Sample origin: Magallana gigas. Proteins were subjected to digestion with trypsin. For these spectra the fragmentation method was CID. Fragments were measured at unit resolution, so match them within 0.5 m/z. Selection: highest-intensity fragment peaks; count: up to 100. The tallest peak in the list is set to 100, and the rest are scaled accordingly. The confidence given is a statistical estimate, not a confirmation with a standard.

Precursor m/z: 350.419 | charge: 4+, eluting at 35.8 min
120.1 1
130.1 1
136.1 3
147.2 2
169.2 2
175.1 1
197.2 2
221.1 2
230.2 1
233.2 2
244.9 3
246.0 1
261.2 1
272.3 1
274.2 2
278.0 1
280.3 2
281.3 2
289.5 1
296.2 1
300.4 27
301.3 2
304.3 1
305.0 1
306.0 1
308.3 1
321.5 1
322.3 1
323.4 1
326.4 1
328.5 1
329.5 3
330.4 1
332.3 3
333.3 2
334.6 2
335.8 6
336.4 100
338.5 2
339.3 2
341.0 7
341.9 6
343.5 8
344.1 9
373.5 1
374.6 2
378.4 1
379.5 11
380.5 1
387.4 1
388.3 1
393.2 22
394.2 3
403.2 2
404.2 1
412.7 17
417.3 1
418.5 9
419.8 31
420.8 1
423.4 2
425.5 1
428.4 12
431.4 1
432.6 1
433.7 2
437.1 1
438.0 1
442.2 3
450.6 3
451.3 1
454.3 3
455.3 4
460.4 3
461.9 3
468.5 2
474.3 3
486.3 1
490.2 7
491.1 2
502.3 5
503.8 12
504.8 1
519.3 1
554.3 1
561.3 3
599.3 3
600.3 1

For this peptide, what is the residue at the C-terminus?
Arginine, written R.

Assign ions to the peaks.
419.8 y6²⁺ | 455.3 y7²⁺ +A | 503.8 y8²⁺ +P | 336.4 y8³⁺ | 412.7 y11³⁺ +GGD | 393.2 b4 | 490.2 b5 +P | 394.2 b4 M+1 | 491.1 b5 M+1

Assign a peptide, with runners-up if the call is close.
YGGDPAFHEHIR (confident)

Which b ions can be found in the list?
b4 and b5.